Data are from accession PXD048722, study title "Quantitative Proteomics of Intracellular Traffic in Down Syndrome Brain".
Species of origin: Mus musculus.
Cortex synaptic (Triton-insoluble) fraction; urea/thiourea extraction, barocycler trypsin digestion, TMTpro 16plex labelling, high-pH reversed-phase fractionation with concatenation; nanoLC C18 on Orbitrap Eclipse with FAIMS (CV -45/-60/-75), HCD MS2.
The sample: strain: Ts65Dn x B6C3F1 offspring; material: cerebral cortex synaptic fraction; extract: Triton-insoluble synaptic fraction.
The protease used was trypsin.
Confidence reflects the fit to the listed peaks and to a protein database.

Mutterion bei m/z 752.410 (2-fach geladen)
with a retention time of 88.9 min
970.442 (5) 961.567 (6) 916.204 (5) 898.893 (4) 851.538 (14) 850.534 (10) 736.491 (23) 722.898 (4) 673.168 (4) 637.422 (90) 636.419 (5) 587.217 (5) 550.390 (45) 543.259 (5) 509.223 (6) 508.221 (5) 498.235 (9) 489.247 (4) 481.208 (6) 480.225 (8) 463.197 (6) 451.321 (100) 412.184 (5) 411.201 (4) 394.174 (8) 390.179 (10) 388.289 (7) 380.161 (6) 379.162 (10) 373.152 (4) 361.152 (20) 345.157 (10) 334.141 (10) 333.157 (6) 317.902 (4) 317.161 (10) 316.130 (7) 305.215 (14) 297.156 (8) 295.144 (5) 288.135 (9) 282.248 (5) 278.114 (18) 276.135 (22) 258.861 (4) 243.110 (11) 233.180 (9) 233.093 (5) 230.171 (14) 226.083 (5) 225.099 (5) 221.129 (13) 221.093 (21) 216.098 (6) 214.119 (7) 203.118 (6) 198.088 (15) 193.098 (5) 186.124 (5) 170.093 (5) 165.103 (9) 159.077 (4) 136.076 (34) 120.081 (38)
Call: YGGTFQNVSVK(tmtpro)
Reliability: 99%
Modifications: a TMTpro tag on K11 | Calculated mass: 1502.8054 Da | Bond coverage: 8 of 10 | Protein: AP-2 complex subunit alpha-2 (Ap2a2, P17427) | Taxon: Mus musculus | Precursor neutral mass: 1502.805 Da | Residues the ladder does not order: Y1-G2, F5-Q6
Fragment matches: immonium F (120.081), immonium Y (136.076), internal GT (159.077), internal NV-CO (186.124), a2 (193.098), internal GGT-H2O (198.088), internal NV (214.119), internal GGT (216.098), b2 (221.093), internal QN (243.110), internal FQ (276.135), b3 (278.114), intact tag (305.215), b4-H2O (361.152), b4 (379.162), internal FQN (390.179), y1 (451.321), internal FQNV (489.247), b5-H2O (508.221), y2 (550.390), y3 (637.422), y4 (736.491), y5 (850.534), y6-NH3 (961.567)